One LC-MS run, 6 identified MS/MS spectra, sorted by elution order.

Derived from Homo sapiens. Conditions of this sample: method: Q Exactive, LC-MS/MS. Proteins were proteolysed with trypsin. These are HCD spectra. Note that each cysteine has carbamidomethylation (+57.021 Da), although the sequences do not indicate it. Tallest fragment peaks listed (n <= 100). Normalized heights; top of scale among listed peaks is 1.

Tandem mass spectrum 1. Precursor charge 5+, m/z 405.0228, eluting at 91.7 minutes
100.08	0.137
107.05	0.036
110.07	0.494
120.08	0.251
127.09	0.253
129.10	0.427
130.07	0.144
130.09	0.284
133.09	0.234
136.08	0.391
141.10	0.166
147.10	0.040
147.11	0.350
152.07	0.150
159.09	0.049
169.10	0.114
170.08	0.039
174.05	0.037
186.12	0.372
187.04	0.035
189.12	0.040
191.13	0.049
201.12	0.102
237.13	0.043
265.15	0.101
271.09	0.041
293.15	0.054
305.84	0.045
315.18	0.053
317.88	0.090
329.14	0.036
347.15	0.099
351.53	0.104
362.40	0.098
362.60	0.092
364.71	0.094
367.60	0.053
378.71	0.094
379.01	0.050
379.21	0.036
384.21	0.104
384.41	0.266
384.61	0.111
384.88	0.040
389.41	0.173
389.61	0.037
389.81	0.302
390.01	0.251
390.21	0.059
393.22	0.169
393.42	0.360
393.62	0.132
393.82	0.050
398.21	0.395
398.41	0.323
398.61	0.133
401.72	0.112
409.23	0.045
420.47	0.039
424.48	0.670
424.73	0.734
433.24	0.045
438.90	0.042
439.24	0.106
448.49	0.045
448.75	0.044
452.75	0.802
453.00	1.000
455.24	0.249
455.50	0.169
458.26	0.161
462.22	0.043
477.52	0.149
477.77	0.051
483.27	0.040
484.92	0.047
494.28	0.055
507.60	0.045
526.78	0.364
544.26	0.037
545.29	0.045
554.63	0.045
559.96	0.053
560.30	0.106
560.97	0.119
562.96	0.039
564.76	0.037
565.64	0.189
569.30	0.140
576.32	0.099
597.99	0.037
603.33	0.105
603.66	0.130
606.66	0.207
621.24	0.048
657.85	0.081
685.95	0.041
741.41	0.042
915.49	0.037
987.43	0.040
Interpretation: NVLSRHYVHLERSPWK (confidence 0.99)
Modified residues: none
Calculated monoisotopic mass: 2020.0755 Da
Error: +1.0 ppm
Interpreted peaks: 110.07 immonium H | 129.10 y1-H2O | 130.09 y1-NH3 | 136.08 immonium Y | 147.11 y1 | 159.09 immonium W | 186.12 a2 | 305.84 y7^3+ | 315.18 y2-H2O | 351.53 y8^3+ | 362.40 y14^5+ | 362.60 y14^5+ 13C | 401.72 y6^2+ | 438.90 y10^3+ | 458.26 y7^2+ | 494.28 int(LSRH) | 526.78 y8^2+ | 544.26 int(SRHY) | 545.29 b9-NH3^2+ | 565.64 y13^3+ | 576.32 y9^2+ | 603.33 y14^3+ | 603.66 y14^3+ 13C | 657.85 y10^2+ | 915.49 y7

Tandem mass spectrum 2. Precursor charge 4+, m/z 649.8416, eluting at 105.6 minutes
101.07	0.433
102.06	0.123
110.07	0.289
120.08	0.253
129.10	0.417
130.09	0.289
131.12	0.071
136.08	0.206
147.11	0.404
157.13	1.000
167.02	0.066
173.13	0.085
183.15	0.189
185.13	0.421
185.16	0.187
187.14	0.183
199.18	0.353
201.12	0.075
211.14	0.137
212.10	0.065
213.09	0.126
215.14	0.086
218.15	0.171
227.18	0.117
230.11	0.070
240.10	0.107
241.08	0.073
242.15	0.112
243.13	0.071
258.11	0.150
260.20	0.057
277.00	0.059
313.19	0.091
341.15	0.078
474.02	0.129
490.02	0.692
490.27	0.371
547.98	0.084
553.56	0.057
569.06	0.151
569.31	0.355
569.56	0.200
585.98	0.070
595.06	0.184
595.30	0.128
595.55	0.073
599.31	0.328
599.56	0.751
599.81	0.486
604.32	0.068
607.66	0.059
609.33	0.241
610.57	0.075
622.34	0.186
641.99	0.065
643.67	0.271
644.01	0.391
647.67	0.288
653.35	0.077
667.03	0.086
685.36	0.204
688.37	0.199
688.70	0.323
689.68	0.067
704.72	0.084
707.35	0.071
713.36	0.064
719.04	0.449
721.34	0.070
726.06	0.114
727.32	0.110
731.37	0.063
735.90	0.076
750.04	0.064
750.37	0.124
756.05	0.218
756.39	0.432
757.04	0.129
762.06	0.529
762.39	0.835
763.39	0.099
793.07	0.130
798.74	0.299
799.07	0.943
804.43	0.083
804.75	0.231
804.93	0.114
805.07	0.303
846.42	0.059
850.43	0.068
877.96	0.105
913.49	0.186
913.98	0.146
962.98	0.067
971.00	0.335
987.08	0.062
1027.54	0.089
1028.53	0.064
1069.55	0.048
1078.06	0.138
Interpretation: ALQETIDAFHQRHETFRNAIAK (confidence 0.99)
Modified residues: none
Calculated monoisotopic mass: 2595.3306 Da
Error: +2.6 ppm
Interpreted peaks: 101.07 immonium Q | 102.06 immonium E | 110.07 immonium H | 120.08 immonium F | 129.10 y1-H2O | 130.09 y1-NH3 | 147.11 y1 | 157.13 a2 | 185.13 b2 | 201.12 y2-NH3 | 218.15 y2 | 313.19 b3 | 609.33 y15^3+ | 647.67 y16^3+ | 685.36 y17^3+ | 719.04 y18^3+ | 735.90 y12^2+ | 762.06 y19^3+ | 762.39 y19^3+ 13C | 804.43 y13^2+ | 804.75 y20^3+ | 804.93 y13^2+ 13C | 877.96 y14^2+ | 913.49 y15^2+ | 962.98 b16^2+ | 971.00 y16^2+ | 1027.54 y17^2+ | 1069.55 y18-NH3^2+ | 1078.06 y18^2+

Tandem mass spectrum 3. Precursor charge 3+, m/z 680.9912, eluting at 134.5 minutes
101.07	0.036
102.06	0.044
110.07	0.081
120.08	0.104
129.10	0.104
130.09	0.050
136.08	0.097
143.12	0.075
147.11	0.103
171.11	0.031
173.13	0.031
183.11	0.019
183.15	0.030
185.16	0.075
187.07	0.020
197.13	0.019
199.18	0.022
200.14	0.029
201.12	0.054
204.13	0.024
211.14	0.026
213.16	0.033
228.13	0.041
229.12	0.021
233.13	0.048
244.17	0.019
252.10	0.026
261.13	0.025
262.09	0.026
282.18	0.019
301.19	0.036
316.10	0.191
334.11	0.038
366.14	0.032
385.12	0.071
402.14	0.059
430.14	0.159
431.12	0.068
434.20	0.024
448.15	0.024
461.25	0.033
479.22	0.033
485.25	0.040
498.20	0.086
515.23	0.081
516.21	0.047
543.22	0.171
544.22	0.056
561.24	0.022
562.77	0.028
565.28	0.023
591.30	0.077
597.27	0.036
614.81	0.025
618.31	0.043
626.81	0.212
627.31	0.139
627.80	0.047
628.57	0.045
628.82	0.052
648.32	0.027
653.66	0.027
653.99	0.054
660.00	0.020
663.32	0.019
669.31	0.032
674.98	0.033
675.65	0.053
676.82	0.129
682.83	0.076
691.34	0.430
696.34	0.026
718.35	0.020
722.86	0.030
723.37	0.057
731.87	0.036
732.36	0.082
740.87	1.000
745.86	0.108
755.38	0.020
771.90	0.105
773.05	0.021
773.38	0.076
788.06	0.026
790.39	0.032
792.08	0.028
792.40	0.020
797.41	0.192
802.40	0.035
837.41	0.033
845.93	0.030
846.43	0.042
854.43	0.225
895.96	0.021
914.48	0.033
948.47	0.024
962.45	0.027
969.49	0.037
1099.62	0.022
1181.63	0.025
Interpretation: EGM(+15.99)NIVEAMERFGSRNGK (confidence 0.99)
Modified residues: oxidation on M3
Calculated monoisotopic mass: 2039.9517 Da
Error: +0.0 ppm
Interpreted peaks: 102.06 a1 | 120.08 immonium F | 129.10 y1-H2O | 130.09 y1-NH3 | 147.11 y1 | 185.16 int(IV-CO) | 187.07 b2 | 200.14 int(NI-CO) | 201.12 int(VE-CO) | 204.13 y2 | 213.16 int(IV) | 228.13 int(NI) | 229.12 int(VE) | 262.09 int(M(+15.99)N) | 316.10 b3-H2O | 334.11 b3 | 430.14 b4-H2O | 431.12 b4-NH3 | 448.15 b4 | 461.25 y8^2+ | 543.22 b5-H2O | 561.24 b5 | 591.30 y10^2+ | 626.81 y11^2+ | 682.83 y12-NH3^2+ | 691.34 y12^2+ | 731.87 y13-H2O^2+ | 732.36 y13-NH3^2+ | 740.87 y13^2+ | 797.41 y14^2+ | 845.93 y15-NH3^2+ | 846.43 y15-NH3^2+ 13C | 854.43 y15^2+

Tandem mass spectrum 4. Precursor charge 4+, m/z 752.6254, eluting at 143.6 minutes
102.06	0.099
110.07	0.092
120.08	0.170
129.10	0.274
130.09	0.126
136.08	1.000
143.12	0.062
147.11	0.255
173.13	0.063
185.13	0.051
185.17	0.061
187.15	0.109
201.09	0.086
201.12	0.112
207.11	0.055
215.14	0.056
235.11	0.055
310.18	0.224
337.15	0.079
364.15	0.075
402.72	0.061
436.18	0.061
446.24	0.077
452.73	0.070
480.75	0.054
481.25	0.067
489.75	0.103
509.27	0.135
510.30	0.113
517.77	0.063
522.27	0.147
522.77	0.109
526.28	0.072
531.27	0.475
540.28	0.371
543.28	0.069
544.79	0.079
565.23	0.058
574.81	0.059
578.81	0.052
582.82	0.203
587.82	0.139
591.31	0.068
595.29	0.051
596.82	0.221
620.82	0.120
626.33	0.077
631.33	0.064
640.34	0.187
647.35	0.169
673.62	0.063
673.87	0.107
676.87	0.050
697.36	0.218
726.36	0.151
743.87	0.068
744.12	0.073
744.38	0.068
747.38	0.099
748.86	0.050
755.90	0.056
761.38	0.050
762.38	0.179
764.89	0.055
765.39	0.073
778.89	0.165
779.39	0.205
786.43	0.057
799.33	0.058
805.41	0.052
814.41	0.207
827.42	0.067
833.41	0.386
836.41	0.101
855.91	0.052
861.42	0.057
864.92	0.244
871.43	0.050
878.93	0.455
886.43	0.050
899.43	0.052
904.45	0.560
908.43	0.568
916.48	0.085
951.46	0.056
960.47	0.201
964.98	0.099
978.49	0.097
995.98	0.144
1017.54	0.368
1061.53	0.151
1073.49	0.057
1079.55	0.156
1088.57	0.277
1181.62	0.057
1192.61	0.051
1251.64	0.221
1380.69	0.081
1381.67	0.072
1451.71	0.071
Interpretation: KGDRVFTSSTISGGYAEYALAADHTVYK (confidence 0.99)
Modified residues: none
Calculated monoisotopic mass: 3006.4723 Da
Error: +0.1 ppm
Interpreted peaks: 102.06 immonium E | 110.07 immonium H | 120.08 immonium F | 129.10 y1-H2O | 130.09 y1-NH3 | 136.08 immonium Y | 147.11 y1 | 173.13 int(IS-CO) | 185.13 int(AL) | 187.15 int(TI-CO) | 201.09 int(AE) | 201.12 int(IS) | 207.11 int(YA-CO) | 215.14 int(TI) | 235.11 int(YA) | 310.18 y2 | 364.15 int(YAE) | 402.72 b7^2+ | 446.24 b8^2+ | 452.73 y8^2+ | 480.75 b9-H2O^2+ | 489.75 b9^2+ | 509.27 y9^2+ | 510.30 y4 | 531.27 b10-H2O^2+ | 540.28 b10^2+ | 543.28 b16^3+ | 544.79 y10^2+ | 587.82 b11-H2O^2+ | 596.82 b11^2+ | 626.33 y11^2+ | 631.33 b12-H2O^2+ | 640.34 b12^2+ | 647.35 y5 | 697.36 b14^2+ | 726.36 y13^2+ | 762.38 y6 | 778.89 b15^2+ | 779.39 b15^2+ 13C | 786.43 b7-H2O | 805.41 b16-H2O^2+ | 814.41 b16^2+ | 833.41 y7 | 836.41 y15^2+ | 855.91 y16-H2O^2+ | 864.92 y16^2+ | 878.93 b17^2+ | 899.43 y17-H2O^2+ | 904.45 y8 | 908.43 y17^2+ | 951.46 b18-H2O^2+ | 964.98 y18^2+ | 995.98 b19^2+ | 1017.54 y9 | 1061.53 b10-H2O | 1079.55 b10 | 1088.57 y10 | 1251.64 y11 | 1380.69 y12 | 1451.71 y13

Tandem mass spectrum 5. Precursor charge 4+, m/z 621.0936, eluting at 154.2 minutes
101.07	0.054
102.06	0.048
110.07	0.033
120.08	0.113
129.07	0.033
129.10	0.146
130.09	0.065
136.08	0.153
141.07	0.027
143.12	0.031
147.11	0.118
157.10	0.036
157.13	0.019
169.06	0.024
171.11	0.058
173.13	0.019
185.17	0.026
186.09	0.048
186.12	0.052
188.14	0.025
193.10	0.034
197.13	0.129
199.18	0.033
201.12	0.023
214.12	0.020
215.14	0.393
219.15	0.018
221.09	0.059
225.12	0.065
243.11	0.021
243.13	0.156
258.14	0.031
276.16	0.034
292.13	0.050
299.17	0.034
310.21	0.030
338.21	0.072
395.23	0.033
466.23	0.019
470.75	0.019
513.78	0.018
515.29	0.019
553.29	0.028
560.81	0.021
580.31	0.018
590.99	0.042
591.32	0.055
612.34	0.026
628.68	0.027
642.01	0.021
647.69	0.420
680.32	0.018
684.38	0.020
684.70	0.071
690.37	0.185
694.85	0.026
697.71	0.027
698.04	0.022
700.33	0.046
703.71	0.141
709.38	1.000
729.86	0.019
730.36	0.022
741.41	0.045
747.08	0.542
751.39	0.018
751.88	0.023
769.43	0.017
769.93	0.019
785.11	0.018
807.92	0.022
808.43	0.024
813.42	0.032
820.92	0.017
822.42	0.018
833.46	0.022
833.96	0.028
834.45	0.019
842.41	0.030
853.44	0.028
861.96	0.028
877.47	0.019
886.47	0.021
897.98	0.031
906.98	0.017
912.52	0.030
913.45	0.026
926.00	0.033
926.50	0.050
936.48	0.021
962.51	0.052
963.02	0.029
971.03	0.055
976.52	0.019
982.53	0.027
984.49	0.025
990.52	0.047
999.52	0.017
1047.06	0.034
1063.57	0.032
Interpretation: ELLGQGLLLRSLQERNQEQEK (confidence 0.99)
Modified residues: none
Calculated monoisotopic mass: 2480.3347 Da
Error: +4.3 ppm
Interpreted peaks: 101.07 immonium Q | 102.06 a1 | 129.10 y1-H2O | 130.09 y1-NH3 | 143.12 int(LG-CO) | 147.11 y1 | 171.11 int(LG) | 173.13 int(SL-CO) | 186.09 int(GQ) | 201.12 int(SL) | 215.14 a2 | 225.12 b2-H2O | 243.11 int(NQ) | 243.13 b2 | 258.14 y2-H2O | 276.16 y2 | 299.17 int(LGQ) | 338.21 b3-H2O | 395.23 b4-H2O | 466.23 y7^2+ | 553.29 y13^3+ | 580.31 b6-H2O | 590.99 y14^3+ | 591.32 y14^3+ 13C | 628.68 y15^3+ | 647.69 y16^3+ | 690.37 y17^3+ | 694.85 y11^2+ | 709.38 y18^3+ | 747.08 y19^3+ | 820.92 y13-NH3^2+ | 877.47 y14-NH3^2+ | 913.45 y7-H2O | 971.03 y16^2+ | 1063.57 y18^2+

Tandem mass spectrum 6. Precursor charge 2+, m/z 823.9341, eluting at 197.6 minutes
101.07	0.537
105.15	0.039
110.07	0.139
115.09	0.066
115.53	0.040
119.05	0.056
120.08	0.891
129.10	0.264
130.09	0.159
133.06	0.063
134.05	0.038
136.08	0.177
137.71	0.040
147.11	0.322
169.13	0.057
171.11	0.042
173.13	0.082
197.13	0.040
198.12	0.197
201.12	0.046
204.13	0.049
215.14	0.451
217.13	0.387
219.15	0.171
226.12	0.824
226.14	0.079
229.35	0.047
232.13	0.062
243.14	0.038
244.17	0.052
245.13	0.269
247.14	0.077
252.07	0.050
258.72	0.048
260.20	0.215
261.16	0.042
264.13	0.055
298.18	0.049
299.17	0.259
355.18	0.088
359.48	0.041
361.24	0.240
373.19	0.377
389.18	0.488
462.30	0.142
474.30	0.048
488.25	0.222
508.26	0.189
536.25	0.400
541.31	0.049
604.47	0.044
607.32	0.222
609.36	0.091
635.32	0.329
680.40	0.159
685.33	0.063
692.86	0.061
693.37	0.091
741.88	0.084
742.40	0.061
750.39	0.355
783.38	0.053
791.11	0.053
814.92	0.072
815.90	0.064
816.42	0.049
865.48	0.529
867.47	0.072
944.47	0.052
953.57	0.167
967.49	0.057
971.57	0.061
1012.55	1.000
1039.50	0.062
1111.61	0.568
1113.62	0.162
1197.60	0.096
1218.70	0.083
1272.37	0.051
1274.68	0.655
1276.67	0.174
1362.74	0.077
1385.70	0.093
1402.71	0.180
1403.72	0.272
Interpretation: FPQYVFGQAFTTLK (confidence 0.99)
Modified residues: none
Calculated monoisotopic mass: 1645.8504 Da
Error: +2.0 ppm
Interpreted peaks: 101.07 immonium Q | 120.08 immonium F | 129.10 y1-H2O | 130.09 y1-NH3 | 136.08 immonium Y | 147.11 y1 | 197.13 int(TL-H2O) | 198.12 int(PQ-CO) | 215.14 int(TL) | 217.13 a2 | 219.15 int(VF-CO) | 226.12 int(PQ) | 245.13 b2 | 247.14 int(VF) | 260.20 y2 | 355.18 b3-H2O | 361.24 y3 | 373.19 b3 | 389.18 int(PQY) | 462.30 y4 | 488.25 int(PQYV) | 508.26 a4 | 536.25 b4 | 607.32 a5 | 609.36 y5 | 635.32 b5 | 680.40 y6 | 692.86 y12-H2O^2+ | 741.88 y13-NH3^2+ | 750.39 y13^2+ | 865.48 y8 | 1012.55 y9 | 1111.61 y10 | 1274.68 y11 | 1385.70 y12-NH3